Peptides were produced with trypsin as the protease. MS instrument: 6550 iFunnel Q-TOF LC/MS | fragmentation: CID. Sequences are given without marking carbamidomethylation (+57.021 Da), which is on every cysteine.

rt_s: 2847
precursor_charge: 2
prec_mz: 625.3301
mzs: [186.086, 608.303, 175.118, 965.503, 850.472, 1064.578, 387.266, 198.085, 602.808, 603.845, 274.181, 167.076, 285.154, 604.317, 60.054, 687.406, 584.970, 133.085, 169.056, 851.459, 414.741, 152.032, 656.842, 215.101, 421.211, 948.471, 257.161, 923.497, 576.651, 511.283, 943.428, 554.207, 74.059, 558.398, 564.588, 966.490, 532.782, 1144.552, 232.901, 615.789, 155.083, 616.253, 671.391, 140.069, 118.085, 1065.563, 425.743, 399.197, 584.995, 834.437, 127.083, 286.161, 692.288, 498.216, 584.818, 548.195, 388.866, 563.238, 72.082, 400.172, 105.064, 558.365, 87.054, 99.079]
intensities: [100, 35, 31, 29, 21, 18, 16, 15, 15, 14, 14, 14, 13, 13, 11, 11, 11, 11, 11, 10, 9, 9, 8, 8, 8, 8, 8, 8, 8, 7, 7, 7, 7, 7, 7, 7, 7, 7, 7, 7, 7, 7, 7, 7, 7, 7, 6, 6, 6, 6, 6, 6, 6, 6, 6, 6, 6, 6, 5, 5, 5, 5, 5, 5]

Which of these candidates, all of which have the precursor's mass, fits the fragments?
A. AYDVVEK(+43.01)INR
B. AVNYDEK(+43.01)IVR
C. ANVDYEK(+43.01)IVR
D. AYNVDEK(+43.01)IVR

C

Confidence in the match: fairly confident, 85%
Peaks accounted for: 72.082 is immonium V, 87.054 is immonium N, 169.056 is b2-NH3, 175.118 is y1, 186.086 is b2, 215.101 is int VD, 257.161 is a3, 274.181 is y2, 285.154 is b3, 387.266 is y3, 400.172 is b4, 425.743 is y6++, 532.782 is y8++, 558.365 is y4, 563.238 is b5, 687.406 is y5, 692.288 is b6, 850.472 is y6, 948.471 is y7-NH3, 965.503 is y7, 1064.578 is y8